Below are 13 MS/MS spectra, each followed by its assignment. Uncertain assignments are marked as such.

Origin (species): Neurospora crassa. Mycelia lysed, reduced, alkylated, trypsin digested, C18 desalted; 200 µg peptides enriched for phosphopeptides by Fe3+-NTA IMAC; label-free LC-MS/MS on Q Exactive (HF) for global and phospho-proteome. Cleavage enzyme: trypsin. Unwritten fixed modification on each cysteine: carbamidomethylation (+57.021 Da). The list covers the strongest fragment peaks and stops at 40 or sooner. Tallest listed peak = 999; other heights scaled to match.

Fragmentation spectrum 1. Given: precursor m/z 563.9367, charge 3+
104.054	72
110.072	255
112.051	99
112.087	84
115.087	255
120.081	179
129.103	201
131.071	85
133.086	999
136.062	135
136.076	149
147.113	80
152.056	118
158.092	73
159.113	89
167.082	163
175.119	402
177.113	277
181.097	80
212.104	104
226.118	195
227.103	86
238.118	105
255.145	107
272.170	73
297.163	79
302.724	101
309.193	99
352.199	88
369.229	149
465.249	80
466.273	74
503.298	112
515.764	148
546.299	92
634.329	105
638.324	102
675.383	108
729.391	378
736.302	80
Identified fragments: immonium R-NH3 at 112.087 | y1-NH3 at 158.092 | a2 at 159.113 | y1 at 175.119 | b5-H3PO4 2+ at 255.145 | y4 at 503.298 | b6-H3PO4 at 638.324 | y6 at 729.391 | b6 at 736.302
Call: SVRS[Phospho]PEPQPELSQR [leaning] or S[Phospho]VRSPEPQPELSQR [doubtful]
Too few site-determining ions to place the modification firmly.
Protein's organism: Neurospora crassa
Neutral mass: 1688.788 Da

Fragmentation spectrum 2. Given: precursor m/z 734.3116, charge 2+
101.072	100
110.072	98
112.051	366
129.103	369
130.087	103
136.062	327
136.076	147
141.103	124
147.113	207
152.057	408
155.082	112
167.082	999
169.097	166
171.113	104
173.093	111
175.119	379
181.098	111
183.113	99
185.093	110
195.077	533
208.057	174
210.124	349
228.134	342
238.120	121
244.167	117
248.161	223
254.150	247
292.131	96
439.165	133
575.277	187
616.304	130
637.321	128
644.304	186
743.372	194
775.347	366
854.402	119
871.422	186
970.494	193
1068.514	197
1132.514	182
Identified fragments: y1-H2O at 129.103 | y1-NH3 at 130.087 | y1 at 147.113 | b3-H3PO4 at 238.120 | y2 at 248.161 | y7 at 775.347 | y10-CH4SO at 1068.514 | y10 at 1132.514
Call: AS[Phospho]PPM[Oxidation]LPADEDTK [fairly confident]
Molecular formula: C58H95N14O26PS
Calculated mass: 1466.6000 Da
Backbone bonds with an ion: 4 of 12
Protein's organism: Neurospora crassa
Neutral mass: 1466.609 Da

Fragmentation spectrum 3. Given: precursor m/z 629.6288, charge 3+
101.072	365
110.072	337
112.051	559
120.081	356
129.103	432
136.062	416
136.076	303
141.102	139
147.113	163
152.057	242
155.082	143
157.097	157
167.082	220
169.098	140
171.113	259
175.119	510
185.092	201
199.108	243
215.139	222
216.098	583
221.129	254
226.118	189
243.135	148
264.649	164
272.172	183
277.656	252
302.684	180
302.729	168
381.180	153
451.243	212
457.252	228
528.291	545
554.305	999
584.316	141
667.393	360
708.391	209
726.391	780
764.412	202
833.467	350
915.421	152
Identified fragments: immonium Q at 101.072 | immonium H at 110.072 | y1 at 175.119 | a2 at 215.139 | internal PGA at 226.118 | b2 at 243.135 | y5 2+ at 264.649 | y5 at 528.291 | y7 at 726.391
Call: IES[Phospho]THSAQNLPTPGAQR [tentative] or IESTHS[Phospho]AQNLPTPGAQR [doubtful] or IEST[Phospho]HSAQNLPTPGAQR [doubtful]
Too few site-determining ions to place the modification firmly.
Protein's organism: Neurospora crassa
Neutral mass: 1885.865 Da

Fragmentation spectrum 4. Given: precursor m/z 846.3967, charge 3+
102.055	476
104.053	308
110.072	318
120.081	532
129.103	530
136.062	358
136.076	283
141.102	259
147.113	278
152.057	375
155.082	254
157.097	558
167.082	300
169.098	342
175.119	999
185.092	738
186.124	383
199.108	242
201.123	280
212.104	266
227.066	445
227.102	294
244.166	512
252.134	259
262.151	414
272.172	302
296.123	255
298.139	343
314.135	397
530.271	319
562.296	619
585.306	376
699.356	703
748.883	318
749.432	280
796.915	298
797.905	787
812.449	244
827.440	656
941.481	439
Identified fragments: immonium E at 102.055 | immonium M at 104.053 | y1 at 175.119 | y8 at 827.440 | y9 at 941.481
Call: TSTPAPAAAAGLTMT[Phospho]SSNPNAAAVER [doubtful] or TST[Phospho]PAPAAAAGLTMTSSNPNAAAVER [doubtful] or TSTPAPAAAAGLTMTS[Phospho]SNPNAAAVER [doubtful] or TSTPAPAAAAGLT[Phospho]MTSSNPNAAAVER [doubtful]
Too few site-determining ions to place the modification firmly.
Neutral mass: 2536.168 Da

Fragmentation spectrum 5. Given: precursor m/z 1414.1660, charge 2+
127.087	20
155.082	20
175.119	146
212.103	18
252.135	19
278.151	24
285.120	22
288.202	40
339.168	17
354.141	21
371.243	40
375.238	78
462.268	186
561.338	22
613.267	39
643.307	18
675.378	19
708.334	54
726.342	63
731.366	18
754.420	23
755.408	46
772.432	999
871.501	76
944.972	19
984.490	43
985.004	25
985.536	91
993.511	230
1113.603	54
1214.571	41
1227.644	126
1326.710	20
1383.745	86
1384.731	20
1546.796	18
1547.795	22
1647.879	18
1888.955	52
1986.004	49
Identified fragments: internal PG-CO at 127.087 | internal PG at 155.082 | y1 at 175.119 | internal PN at 212.103 | internal PPG at 252.135 | y2 at 288.202 | internal PPGS at 339.168 | y3 at 375.238 | y4 at 462.268 | y5 at 561.338 | b8-H2O at 643.307 | y6 at 675.378 | y7-H2O at 754.420 | y7-NH3 at 755.408 | y7 at 772.432 | y8 at 871.501 | y18 2+ at 944.972 | y9 at 985.536 | y19 2+ at 993.511 | y10 at 1113.603 | y11 at 1227.644 | y12 at 1326.710 | y13 at 1383.745 | y14 at 1546.796 | y14 M+1 at 1547.795 | y18 at 1888.955 | y19 at 1986.004
Call: ISGTGSGTT[Phospho]PPGSTYGVNQNVPNVSSLR [doubtful] or ISGTGS[Phospho]GTTPPGSTYGVNQNVPNVSSLR [doubtful] or IS[Phospho]GTGSGTTPPGSTYGVNQNVPNVSSLR [doubtful] or ISGTGSGT[Phospho]TPPGSTYGVNQNVPNVSSLR [doubtful]
Too few site-determining ions to place the modification firmly.
Protein's organism: Neurospora crassa
Neutral mass: 2826.317 Da

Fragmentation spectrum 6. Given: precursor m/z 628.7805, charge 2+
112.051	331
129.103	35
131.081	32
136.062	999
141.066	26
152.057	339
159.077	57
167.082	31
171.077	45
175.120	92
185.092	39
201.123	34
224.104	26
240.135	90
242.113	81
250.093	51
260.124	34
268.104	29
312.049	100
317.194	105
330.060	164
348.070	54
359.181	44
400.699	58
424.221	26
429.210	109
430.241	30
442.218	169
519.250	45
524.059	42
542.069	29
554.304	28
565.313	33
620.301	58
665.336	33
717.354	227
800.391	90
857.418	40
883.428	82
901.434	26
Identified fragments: a2 at 131.081 | b2-H2O at 141.066 | b2 at 159.077 | y1 at 175.120 | b3-H2O at 240.135 | y3 at 317.194 | y7 2+ at 359.181 | y8-H3PO4 2+ at 400.699 | y5 at 519.250 | y6 at 620.301 | y7 at 717.354 | y8-H3PO4 at 800.391 | y9-H3PO4 at 901.434
Call: ASVTT[Phospho]PTSDAAR [confident]
Molecular formula: C47H82N15O23P
Calculated mass: 1255.5446 Da
Backbone bonds with an ion: 6 of 11
Protein's organism: Neurospora crassa
Neutral mass: 1255.546 Da

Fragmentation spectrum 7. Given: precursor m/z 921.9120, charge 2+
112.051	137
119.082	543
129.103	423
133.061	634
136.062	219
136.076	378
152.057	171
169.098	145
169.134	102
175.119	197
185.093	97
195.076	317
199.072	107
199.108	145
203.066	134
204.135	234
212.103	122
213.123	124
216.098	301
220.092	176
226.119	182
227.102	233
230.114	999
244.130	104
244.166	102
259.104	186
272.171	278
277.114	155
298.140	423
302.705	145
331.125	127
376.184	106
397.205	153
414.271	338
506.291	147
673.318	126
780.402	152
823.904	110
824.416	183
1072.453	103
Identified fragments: y1 at 133.061 | immonium Y at 136.076 | y2-NH3 at 203.066 | b2-H2O at 212.103 | y2 at 220.092 | internal VGS-H2O at 226.119 | b2 at 230.114 | internal VGS at 244.130 | y3-H2O at 259.104 | y3 at 277.114 | internal APE at 298.140 | y4 at 376.184 | y7 at 673.318
Call: TQYGYDENKAPEAVGSN [fairly confident]
Molecular formula: C78H115N21O31
Calculated mass: 1841.8068 Da
Backbone bonds with an ion: 6 of 16
Protein's organism: Neurospora crassa
Neutral mass: 1841.809 Da

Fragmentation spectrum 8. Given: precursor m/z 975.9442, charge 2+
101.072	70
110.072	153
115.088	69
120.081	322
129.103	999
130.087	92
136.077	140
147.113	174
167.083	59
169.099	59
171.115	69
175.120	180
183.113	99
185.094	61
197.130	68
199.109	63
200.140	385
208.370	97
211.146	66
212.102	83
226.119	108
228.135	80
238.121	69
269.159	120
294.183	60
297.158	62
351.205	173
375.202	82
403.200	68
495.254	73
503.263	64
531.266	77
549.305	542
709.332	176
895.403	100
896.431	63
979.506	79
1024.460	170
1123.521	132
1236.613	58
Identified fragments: immonium F at 120.081 | y1-H2O at 129.103 | y1-NH3 at 130.087 | y1 at 147.113 | internal PT-CO at 171.115 | b2-NH3 at 183.113 | internal PT at 199.109 | b2 at 200.140 | internal NL at 228.135 | b3-H3PO4 at 269.159 | y2 at 294.183 | y3 at 351.205 | internal FNL at 375.202 | internal PTGF at 403.200 | b5-H3PO4 at 503.263 | y5 at 549.305 | y6 at 709.332 | y7 at 895.403 | y8 at 1024.460 | y9 at 1123.521 | y10 at 1236.613
Call: AKS[Phospho]SFNLVEWCPTGFK [leaning] or AKSS[Phospho]FNLVEWCPTGFK [doubtful]
Too few site-determining ions to place the modification firmly.
Protein's organism: Neurospora crassa
Neutral mass: 1949.874 Da

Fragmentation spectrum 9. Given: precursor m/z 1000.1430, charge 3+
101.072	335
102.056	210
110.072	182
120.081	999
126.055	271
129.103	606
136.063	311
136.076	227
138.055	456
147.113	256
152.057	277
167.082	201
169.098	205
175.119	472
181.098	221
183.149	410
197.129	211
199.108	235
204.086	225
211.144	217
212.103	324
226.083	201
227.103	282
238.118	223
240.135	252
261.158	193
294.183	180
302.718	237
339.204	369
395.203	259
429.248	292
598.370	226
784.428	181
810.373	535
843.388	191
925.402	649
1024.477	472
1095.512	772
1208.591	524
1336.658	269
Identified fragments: a1 at 101.072 | immonium E at 102.056 | immonium Y at 136.076 | y1 at 175.119 | b2-NH3 at 226.083 | internal PLQ at 339.204 | y3 at 395.203 | y7 at 810.373 | b8-NH3 at 843.388 | y8 at 925.402 | y9 at 1024.477 | y10 at 1095.512 | y11 at 1208.591 | y12 at 1336.658
Call: QNSTATKEPSVAGT[Phospho]PLQIAVDSAQEYGR [tentative] or QNSTATKEPS[Phospho]VAGTPLQIAVDSAQEYGR [doubtful] or QNS[Phospho]TATKEPSVAGTPLQIAVDSAQEYGR [doubtful]
Too few site-determining ions to place the modification firmly.
Neutral mass: 2997.407 Da

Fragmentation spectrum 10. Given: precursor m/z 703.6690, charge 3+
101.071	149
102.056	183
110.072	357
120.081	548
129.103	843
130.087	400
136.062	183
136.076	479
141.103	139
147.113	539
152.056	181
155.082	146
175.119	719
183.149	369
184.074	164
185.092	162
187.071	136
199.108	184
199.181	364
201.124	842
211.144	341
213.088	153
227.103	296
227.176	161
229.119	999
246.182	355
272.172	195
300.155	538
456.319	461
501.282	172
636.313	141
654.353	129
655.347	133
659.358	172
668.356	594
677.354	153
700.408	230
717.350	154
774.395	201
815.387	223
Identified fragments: immonium H at 110.072 | y1 at 175.119 | b2 at 201.124 | b7-H3PO4 at 668.356 | y7 at 815.387
Call: VTT[Phospho]PISSASSVIAPHSSMTR [doubtful] or VTTPISSASS[Phospho]VIAPHSSMTR [doubtful] or VTTPIS[Phospho]SASSVIAPHSSMTR [doubtful] or VTTPISSAS[Phospho]SVIAPHSSMTR [doubtful]
Too few site-determining ions to place the modification firmly.
Neutral mass: 2107.985 Da

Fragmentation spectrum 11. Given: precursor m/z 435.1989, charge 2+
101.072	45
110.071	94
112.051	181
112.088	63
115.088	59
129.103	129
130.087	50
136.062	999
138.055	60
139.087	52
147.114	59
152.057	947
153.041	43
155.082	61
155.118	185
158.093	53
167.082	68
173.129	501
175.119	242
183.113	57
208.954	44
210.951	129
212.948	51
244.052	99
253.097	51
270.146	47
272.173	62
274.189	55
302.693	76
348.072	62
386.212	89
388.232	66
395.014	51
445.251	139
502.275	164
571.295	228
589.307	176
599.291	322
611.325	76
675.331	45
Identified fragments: immonium R-NH3 at 112.088 | y1-NH3 at 158.093 | y1 at 175.119 | b2-H3PO4 at 183.113 | a2 at 253.097 | b3-H3PO4 at 270.146 | y2 at 274.189 | precursor-H3PO4 2+ at 386.212 | y4 at 388.232 | y5 at 445.251 | y6 at 502.275 | y7-H2O at 571.295 | y7 at 589.307
Call: S[Phospho]ISGGGGVR [confident]
Molecular formula: C31H57N12O15P
Calculated mass: 868.3804 Da
Backbone bonds with an ion: 6 of 8
Protein's organism: Neurospora crassa
Neutral mass: 868.383 Da

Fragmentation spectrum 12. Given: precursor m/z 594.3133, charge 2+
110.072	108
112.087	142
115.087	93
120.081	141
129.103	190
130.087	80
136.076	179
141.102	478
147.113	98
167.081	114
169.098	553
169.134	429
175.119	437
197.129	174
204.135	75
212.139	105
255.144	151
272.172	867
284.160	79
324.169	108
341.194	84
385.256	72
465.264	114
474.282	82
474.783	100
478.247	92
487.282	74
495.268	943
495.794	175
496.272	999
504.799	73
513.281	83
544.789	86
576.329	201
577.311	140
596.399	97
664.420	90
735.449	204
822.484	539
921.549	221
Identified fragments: immonium R-NH3 at 112.087 | a2 at 141.102 | b2 at 169.098 | y1 at 175.119 | y2-NH3 at 255.144 | y2 at 272.172 | internal PVS at 284.160 | y3 at 385.256 | y6-H3PO4 at 664.420 | y7-H3PO4 at 735.449 | y8-H3PO4 at 822.484 | y9-H3PO4 at 921.549
Call: APVSAS[Phospho]PLLPR [confident]
Molecular formula: C50H87N14O17P
Calculated mass: 1186.6111 Da
Backbone bonds with an ion: 4 of 10
Protein's organism: Neurospora crassa
Neutral mass: 1186.612 Da

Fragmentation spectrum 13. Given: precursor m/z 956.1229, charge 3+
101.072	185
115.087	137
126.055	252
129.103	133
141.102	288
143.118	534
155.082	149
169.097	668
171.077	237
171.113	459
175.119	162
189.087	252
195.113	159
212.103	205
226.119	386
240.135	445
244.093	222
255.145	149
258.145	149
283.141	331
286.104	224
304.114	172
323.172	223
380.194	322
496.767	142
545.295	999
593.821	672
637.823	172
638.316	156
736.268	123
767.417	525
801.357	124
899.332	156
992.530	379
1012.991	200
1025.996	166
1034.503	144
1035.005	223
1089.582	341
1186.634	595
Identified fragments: immonium Q at 101.072 | y1 at 175.119 | internal GPG at 212.103 | internal PGA at 226.119 | internal APA at 240.135 | y2-NH3 at 255.145 | internal GPGA at 283.141 | internal PPQ at 323.172 | y9 2+ at 496.767 | y10 2+ at 545.295 | y11 2+ at 593.821 | b6 at 736.268 | y7 at 767.417 | b7-H3PO4 at 801.357 | b7 at 899.332 | y9 at 992.530 | y10 at 1089.582 | y11 at 1186.634
Call: YPPS[Phospho]PNYPYGPGAPAAPPPQPQQAAPR [fairly confident]
Molecular formula: C129H185N34O39P
Calculated mass: 2865.3276 Da
Backbone bonds with an ion: 7 of 26
Protein's organism: Neurospora crassa
Neutral mass: 2865.347 Da